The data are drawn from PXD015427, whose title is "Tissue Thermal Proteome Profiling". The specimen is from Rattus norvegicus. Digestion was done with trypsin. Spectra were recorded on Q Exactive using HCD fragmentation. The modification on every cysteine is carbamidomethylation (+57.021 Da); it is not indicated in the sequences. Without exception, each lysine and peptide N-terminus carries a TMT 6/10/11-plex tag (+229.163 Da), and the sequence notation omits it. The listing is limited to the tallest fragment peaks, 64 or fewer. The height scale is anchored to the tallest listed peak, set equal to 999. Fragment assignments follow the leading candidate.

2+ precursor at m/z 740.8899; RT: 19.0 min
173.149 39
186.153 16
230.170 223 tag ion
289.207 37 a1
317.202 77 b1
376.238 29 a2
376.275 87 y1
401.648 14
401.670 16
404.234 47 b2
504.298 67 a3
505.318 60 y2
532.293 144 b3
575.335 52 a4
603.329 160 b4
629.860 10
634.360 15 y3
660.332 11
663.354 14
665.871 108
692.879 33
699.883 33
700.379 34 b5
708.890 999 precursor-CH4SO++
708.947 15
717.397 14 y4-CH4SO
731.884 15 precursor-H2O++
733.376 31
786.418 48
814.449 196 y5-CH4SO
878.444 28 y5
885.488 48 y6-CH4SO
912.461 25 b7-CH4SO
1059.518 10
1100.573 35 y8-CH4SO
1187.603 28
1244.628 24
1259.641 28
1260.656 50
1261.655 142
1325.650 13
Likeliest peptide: SSQAPM(ox)EEK
Probability: 99%
PTMs: oxidation on M6
Chemical formula: C56[13C]8H107N13[15N]2O22S
Precursor mass error: +0.5 ppm
Matched intensity: 78%
Cleavages seen: 8 of 8
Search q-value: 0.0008
Protein: Zinc finger ZZ-type and EF-hand domain containing 1 (Zzef1, D3ZG78)
Protein positions: 2067-2075
Species: Rattus norvegicus
Stretches of unproven order: none